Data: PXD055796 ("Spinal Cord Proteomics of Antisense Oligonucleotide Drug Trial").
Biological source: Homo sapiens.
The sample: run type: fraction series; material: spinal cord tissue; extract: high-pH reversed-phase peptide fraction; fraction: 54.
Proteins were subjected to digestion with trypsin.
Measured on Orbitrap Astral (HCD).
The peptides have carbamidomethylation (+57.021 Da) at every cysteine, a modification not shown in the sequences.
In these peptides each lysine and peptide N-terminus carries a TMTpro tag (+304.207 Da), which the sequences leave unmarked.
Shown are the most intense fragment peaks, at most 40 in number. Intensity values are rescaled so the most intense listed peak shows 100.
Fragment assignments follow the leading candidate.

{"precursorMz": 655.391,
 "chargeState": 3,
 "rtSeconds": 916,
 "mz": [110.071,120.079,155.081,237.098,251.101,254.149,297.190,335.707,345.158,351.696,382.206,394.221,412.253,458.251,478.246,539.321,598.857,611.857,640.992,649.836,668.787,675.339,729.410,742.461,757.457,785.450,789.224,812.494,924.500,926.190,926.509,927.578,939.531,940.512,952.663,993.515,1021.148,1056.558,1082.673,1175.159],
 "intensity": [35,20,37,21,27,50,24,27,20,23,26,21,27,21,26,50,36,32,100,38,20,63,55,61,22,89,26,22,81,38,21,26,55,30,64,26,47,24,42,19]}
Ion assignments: y8 (742.46), y12 (1082.67), b2 (539.32), b4 (785.45), b6 (939.53), a4 (757.46), internal PGV (254.15), imm F (120.08)
Suggested sequence: AYVFPGVALGVIAGGIR, probability 0.65